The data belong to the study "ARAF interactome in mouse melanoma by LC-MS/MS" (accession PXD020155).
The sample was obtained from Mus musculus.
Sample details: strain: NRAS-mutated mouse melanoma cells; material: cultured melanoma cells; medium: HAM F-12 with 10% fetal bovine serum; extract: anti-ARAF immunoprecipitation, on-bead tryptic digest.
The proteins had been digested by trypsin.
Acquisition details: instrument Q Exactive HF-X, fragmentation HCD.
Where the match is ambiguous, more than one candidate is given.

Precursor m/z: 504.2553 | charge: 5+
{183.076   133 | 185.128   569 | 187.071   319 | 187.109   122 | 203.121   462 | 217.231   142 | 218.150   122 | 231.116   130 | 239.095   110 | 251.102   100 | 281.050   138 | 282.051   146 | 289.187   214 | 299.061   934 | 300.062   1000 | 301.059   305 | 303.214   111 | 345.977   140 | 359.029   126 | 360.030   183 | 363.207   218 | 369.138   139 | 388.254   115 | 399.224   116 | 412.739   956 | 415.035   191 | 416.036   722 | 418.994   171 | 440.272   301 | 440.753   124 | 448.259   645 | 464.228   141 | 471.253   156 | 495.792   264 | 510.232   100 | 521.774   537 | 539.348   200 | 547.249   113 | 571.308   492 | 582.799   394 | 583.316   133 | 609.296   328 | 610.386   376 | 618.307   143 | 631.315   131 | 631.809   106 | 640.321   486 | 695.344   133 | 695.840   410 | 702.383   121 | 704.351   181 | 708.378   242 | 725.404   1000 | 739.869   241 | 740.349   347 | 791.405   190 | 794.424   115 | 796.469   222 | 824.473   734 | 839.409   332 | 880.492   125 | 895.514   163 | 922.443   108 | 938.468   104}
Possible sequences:
  VMVTHGVDVTAQDSSGHSALHVAAK (confidence 90%)
Mods: none
Theoretical neutral mass: 2516.2442 Da
Mass error: -1.6 ppm
Share of listed intensity explained: 19%
Cleavages seen: 10 of 24
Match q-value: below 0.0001
Protein match: Ankycorbin (Rai14, Q9EP71)
Organism: Mus musculus
Neutral mass: 2516.240 Da
Annotation: 218.150 -> y_2; 289.187 -> y_3; 388.254 -> y_4; 796.469 -> y_8; 640.321 -> y_13 2+; 704.351 -> y_14 2+; 739.869 -> y_15 2+; 231.116 -> b_2; 839.409 -> b_8; 938.468 -> b_9; 631.315 -> y_13-H2O 2+; 631.809 -> y_13-NH3 2+; 695.344 -> y_14-H2O 2+; 695.840 -> y_14-NH3 2+; 203.121 -> a_2